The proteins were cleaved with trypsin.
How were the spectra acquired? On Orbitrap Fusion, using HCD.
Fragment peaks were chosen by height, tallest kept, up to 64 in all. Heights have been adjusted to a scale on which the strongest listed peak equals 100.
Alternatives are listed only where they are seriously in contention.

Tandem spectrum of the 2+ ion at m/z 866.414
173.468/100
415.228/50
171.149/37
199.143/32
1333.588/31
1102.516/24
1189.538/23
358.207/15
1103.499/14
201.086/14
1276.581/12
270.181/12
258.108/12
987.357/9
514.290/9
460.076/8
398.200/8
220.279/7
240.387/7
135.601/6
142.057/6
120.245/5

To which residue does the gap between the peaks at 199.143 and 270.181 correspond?
The two peaks differ by 71.038; this matches alanine (A), residue mass 71.037.

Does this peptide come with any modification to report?
No, none.

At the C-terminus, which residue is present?
Lysine, i.e. K.

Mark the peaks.
415.228 y4 | 171.149 a2 | 199.143 b2 | 1333.588 y14 | 1102.516 y11 | 1189.538 y12 | 358.207 y3 | 201.086 internal AE | 1276.581 y13 | 270.181 b3 | 258.108 internal AEG | 514.290 y5 | 398.200 y4-NH3

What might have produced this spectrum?
VVAEGSSGNDSNTVGPNK, probability 0.99

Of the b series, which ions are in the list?
b2 and b3.